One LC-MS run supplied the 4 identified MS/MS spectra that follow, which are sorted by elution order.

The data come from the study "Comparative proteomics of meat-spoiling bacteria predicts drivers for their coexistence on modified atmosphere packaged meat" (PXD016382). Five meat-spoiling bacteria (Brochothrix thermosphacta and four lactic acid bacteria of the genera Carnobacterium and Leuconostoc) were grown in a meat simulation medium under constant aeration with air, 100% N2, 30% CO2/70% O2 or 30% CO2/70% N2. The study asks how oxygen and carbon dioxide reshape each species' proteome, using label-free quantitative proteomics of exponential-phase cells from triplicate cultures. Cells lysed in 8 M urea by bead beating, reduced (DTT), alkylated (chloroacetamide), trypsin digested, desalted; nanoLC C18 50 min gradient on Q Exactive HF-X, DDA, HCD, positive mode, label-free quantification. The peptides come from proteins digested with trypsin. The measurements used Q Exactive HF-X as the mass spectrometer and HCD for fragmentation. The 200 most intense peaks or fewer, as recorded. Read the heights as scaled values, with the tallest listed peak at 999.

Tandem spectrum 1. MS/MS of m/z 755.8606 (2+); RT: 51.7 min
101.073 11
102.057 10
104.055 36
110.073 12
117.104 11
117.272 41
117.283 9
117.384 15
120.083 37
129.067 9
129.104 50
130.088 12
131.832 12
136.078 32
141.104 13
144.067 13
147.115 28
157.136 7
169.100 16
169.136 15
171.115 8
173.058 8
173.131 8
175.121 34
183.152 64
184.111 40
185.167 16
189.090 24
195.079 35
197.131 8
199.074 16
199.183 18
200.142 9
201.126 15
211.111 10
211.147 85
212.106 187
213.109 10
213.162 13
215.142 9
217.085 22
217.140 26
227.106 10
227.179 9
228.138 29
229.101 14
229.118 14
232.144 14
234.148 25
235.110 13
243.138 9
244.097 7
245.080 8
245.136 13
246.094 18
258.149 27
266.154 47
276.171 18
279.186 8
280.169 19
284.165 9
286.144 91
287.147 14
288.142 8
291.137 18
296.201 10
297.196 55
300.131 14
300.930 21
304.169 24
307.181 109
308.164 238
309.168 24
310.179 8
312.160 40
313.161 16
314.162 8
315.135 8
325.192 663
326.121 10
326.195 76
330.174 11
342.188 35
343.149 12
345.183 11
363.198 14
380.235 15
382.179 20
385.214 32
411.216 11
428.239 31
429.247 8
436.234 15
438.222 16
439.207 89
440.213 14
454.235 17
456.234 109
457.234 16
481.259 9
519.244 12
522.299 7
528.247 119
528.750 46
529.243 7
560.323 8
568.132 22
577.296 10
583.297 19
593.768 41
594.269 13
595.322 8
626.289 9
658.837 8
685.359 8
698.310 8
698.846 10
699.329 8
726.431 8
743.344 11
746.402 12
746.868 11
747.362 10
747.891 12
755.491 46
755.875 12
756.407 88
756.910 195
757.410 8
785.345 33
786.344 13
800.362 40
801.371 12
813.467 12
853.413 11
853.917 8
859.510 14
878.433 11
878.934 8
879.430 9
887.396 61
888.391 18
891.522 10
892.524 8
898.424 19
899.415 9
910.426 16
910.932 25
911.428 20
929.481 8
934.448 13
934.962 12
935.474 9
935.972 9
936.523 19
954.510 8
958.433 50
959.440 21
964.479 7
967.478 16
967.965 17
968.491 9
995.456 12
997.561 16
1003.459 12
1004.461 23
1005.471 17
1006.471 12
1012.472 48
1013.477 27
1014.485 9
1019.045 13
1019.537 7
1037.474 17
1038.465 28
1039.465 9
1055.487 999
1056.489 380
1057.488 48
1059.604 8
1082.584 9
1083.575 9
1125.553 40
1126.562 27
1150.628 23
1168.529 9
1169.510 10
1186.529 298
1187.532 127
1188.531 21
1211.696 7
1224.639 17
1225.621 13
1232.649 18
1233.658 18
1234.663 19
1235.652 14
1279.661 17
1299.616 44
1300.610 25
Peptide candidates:
1. NPIMPASGC[Carbamidomethyl]FGFGR (very high)
Formula: C66H99N19O18S2
Peaks accounted for:
175.121  y1+
232.144  y2+
436.234  y4+
743.344  y6+
800.362  y7+
887.396  y8+
958.433  y9+
1055.487  y10+
528.247  y10++
1186.529  y11+
593.768  y11++
1299.616  y12+
212.106  b2+
325.192  b3+
456.234  b4+
1037.474  y10-H2O+
1038.465  y10-NH3+
519.244  y10-H2O++
1168.529  y11-H2O+
1169.510  y11-NH3+
195.079  b2-NH3+
307.181  b3-H2O+
308.164  b3-NH3+
438.222  b4-H2O+
439.207  b4-NH3+
184.111  a2+
297.196  a3+
428.239  a4+
141.104  int PA-CO
169.100  int PA
183.152  int PI-CO
211.147  int PI
217.140  int IM-CO
245.136  int IM
342.188  int PIM
104.055  Imm-M
120.083  Imm-F
213.109  b2+ M+1
309.168  b3-NH3+ M+1
326.195  b3+ M+1
440.213  b4-NH3+ M+1
457.234  b4+ M+1
528.750  y10++ M+1
594.269  y11++ M+1
801.371  y7+ M+1
959.440  y9+ M+1
1039.465  y10-NH3+ M+1
1056.489  y10+ M+1
1057.488  y10+ M+2
1187.532  y11+ M+1
1188.531  y11+ M+2
1300.610  y12+ M+1

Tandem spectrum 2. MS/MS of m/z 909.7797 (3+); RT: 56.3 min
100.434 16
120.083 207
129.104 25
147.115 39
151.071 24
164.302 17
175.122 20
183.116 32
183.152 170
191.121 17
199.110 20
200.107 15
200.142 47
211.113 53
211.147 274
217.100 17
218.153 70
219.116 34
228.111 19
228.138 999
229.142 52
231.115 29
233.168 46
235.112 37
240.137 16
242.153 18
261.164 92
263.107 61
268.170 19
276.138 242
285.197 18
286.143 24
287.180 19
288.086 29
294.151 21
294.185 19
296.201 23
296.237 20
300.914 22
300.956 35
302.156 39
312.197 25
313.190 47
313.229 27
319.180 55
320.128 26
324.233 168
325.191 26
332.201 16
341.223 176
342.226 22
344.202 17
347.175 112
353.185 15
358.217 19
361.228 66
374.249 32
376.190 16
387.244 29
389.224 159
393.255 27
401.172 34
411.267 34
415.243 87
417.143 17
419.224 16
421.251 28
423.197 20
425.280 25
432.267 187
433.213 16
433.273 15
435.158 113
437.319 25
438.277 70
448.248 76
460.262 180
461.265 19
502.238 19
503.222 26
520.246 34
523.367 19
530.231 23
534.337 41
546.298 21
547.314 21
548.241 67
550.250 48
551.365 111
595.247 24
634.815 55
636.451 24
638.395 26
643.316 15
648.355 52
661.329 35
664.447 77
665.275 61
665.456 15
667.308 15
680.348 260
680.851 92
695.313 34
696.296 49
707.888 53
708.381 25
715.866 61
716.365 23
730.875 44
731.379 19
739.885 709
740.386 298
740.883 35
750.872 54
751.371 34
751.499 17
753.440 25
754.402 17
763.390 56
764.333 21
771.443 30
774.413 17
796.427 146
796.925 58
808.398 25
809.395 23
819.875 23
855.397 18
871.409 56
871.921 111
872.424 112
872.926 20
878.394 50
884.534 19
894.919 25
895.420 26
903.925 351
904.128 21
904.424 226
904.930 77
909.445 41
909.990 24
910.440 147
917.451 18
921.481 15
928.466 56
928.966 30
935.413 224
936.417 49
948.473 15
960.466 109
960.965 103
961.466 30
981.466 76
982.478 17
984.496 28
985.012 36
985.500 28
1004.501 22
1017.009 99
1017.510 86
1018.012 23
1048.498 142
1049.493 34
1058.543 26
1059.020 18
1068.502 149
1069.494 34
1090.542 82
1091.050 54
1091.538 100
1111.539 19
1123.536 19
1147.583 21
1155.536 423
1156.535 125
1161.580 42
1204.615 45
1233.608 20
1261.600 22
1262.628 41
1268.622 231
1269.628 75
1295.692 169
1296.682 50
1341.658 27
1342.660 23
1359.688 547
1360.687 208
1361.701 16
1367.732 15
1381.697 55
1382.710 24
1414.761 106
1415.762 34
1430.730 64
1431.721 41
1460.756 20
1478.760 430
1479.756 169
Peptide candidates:
1. FDGDLFLLPAAQNSDKDAITGDEM[Oxidation]K (high)
Formula: C118H183N29O43S
Peaks accounted for:
147.115  y1+
294.151  y2+
423.197  y3+
595.247  y5+
696.296  y6+
1123.536  y10+
819.875  y15++
855.397  y16++
903.925  y17++
960.466  y18++
1017.009  y19++
1090.542  y20++
263.107  b2+
320.128  b3+
435.158  b4+
548.241  b5+
695.313  b6+
808.398  b7+
921.481  b8+
129.104  y1-H2O+
1261.600  y12-CH4SO+
871.921  y17-CH4SO++
894.919  y17-H2O++
928.466  y18-CH4SO++
985.012  y19-CH4SO++
1058.543  y20-CH4SO++
417.143  b4-H2O+
530.231  b5-H2O+
235.112  a2+
520.246  a5+
120.083  Imm-F
809.395  b7+ M+1
872.424  y17-CH4SO++ M+1
872.926  y17-CH4SO++ M+2
895.420  y17-H2O++ M+1
904.424  y17++ M+1
904.930  y17++ M+2
928.966  y18-CH4SO++ M+1
960.965  y18++ M+1
961.466  y18++ M+2
1017.510  y19++ M+1
1018.012  y19++ M+2
1091.050  y20++ M+1

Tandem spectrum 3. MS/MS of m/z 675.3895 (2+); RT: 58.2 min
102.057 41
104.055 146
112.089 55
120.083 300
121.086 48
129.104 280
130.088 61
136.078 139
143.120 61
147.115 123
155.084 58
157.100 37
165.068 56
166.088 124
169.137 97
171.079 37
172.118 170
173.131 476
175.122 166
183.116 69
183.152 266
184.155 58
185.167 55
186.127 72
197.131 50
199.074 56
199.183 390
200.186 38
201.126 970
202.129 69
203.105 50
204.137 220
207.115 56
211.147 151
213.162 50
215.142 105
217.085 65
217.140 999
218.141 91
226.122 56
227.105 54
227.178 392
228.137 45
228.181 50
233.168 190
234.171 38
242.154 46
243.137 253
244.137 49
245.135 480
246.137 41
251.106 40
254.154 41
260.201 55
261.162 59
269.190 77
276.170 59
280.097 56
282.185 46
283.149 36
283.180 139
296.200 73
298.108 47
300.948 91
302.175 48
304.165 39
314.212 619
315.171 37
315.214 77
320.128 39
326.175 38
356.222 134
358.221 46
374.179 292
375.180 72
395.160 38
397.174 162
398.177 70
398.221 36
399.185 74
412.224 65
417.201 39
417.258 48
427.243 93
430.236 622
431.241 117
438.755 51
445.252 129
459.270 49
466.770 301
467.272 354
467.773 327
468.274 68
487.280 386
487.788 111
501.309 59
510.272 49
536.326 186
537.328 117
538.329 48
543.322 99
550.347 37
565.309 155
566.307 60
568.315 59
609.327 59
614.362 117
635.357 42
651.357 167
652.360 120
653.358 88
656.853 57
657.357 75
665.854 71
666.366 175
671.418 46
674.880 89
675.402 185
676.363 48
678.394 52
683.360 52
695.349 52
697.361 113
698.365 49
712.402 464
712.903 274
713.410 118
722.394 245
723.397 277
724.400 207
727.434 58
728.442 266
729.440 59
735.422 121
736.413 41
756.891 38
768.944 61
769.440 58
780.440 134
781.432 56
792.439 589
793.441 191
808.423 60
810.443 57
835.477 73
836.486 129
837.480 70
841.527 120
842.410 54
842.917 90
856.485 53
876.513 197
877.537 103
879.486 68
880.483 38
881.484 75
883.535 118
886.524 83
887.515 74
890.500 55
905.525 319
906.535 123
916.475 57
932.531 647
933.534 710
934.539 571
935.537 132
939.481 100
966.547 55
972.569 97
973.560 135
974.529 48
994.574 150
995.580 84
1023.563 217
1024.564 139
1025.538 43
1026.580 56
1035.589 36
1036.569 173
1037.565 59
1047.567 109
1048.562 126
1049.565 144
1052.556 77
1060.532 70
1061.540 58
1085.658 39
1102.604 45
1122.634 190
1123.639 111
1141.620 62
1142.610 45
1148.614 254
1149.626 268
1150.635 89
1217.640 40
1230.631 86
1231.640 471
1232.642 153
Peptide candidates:
1. SILMLGGIGTM[Oxidation]LK (very high)
Formula: C59H108N14O17S2
Peaks accounted for:
147.115  y1+
260.201  y2+
565.309  y5+
678.394  y6+
735.422  y7+
792.439  y8+
905.525  y9+
1036.569  y10+
201.126  b2+
314.212  b3+
445.252  b4+
129.104  y1-H2O+
130.088  y1-NH3+
501.309  y5-CH4SO+
671.418  y7-CH4SO+
728.442  y8-CH4SO+
841.527  y9-CH4SO+
887.515  y9-H2O+
972.569  y10-CH4SO+
510.272  y10-NH3++
1085.658  y11-CH4SO+
183.116  b2-H2O+
296.200  b3-H2O+
427.243  b4-H2O+
1026.580  b11-CH4SO+
173.131  a2+
417.258  a4+
228.137  int LGG
358.221  int ILM
104.055  Imm-M
202.129  b2+ M+1
315.214  b3+ M+1
566.307  y5+ M+1
729.440  y8-CH4SO+ M+1
793.441  y8+ M+1
906.535  y9+ M+1
1037.565  y10+ M+1
Likely co-fragmented peptide: MIELLPGKDGLEIALPEGK, 3+, precursor 675.05. Ions: y2+ 204.137, b2+ 245.135, b3+ 374.179, y4+ 430.236, y5+ 543.322, y6+ 614.362, y8+ 856.485, y11+ 1141.620

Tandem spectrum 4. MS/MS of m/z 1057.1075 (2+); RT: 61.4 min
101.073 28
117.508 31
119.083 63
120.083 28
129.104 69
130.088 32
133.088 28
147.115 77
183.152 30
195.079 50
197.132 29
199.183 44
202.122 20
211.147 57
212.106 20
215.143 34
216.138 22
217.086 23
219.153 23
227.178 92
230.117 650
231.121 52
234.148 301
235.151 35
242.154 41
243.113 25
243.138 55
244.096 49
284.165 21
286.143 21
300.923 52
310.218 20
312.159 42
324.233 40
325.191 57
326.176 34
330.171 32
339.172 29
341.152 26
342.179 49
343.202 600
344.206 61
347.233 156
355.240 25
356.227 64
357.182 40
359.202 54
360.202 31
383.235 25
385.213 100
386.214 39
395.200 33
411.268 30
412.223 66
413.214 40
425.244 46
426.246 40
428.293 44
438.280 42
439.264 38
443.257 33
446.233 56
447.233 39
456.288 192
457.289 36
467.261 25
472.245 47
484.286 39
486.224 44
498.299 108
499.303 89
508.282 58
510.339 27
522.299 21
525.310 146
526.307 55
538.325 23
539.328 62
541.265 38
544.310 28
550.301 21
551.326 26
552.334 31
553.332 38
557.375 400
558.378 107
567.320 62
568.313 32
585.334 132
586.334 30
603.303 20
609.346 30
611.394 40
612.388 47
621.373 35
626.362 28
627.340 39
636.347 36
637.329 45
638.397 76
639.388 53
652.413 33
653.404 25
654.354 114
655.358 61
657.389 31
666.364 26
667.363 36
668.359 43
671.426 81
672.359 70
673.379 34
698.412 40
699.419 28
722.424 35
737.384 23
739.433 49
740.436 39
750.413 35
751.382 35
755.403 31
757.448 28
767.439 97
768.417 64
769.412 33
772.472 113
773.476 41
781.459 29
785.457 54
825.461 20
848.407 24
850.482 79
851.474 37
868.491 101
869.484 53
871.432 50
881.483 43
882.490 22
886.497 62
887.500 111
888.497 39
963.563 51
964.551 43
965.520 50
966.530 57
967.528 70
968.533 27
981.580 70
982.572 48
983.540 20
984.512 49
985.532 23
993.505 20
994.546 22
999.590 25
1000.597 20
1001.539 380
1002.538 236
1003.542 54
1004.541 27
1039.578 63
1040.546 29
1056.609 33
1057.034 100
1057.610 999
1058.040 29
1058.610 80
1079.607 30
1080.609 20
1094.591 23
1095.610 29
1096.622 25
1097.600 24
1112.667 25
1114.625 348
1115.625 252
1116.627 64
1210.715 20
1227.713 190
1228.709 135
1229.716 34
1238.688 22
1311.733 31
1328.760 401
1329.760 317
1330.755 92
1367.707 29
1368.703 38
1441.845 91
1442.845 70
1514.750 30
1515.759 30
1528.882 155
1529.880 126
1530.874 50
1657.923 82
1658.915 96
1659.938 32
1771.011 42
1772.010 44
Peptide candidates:
1. TQLLESITLINDTNPIISK (very high)
Formula: C93H161N23O32
Peaks accounted for:
147.115  y1+
234.148  y2+
347.233  y3+
557.375  y5+
772.472  y7+
887.500  y8+
1001.539  y9+
1114.625  y10+
1227.713  y11+
1328.760  y12+
1441.845  y13+
1528.882  y14+
1657.923  y15+
1771.011  y16+
230.117  b2+
343.202  b3+
456.288  b4+
585.334  b5+
785.457  b7+
886.497  b8+
999.590  b9+
1112.667  b10+
129.104  y1-H2O+
130.088  y1-NH3+
216.138  y2-H2O+
653.404  y6-H2O+
869.484  y8-H2O+
984.512  y9-NH3+
1097.600  y10-NH3+
1311.733  y12-NH3+
212.106  b2-H2O+
325.191  b3-H2O+
326.176  b3-NH3+
438.280  b4-H2O+
439.264  b4-NH3+
567.320  b5-H2O+
654.354  b6-H2O+
767.439  b7-H2O+
768.417  b7-NH3+
868.491  b8-H2O+
981.580  b9-H2O+
202.122  a2+
428.293  a4+
183.152  int PI-CO
197.132  int IT-H2O
199.183  int LL-CO
211.147  int PI
215.143  int IT
217.086  int ES
227.178  int LL
242.154  int QL
243.138  int LE
312.159  int LES-H2O
324.233  int PII
330.171  int LES
355.240  int QLL
411.268  int PIIS
443.257  int LLES
484.286  int QLLE
101.073  Imm-Q
231.121  b2+ M+1
235.151  y2+ M+1
344.206  b3+ M+1
457.289  b4+ M+1
558.378  y5+ M+1
586.334  b5+ M+1
655.358  b6-H2O+ M+1
773.476  y7+ M+1
888.497  y8+ M+1
1000.597  b9+ M+1
1002.538  y9+ M+1
1003.542  y9+ M+2
1004.541  y9+ M+3
1115.625  y10+ M+1
1116.627  y10+ M+2
1228.709  y11+ M+1
1229.716  y11+ M+2
1329.760  y12+ M+1
1330.755  y12+ M+2
1442.845  y13+ M+1
1529.880  y14+ M+1
1530.874  y14+ M+2
1658.915  y15+ M+1
1772.010  y16+ M+1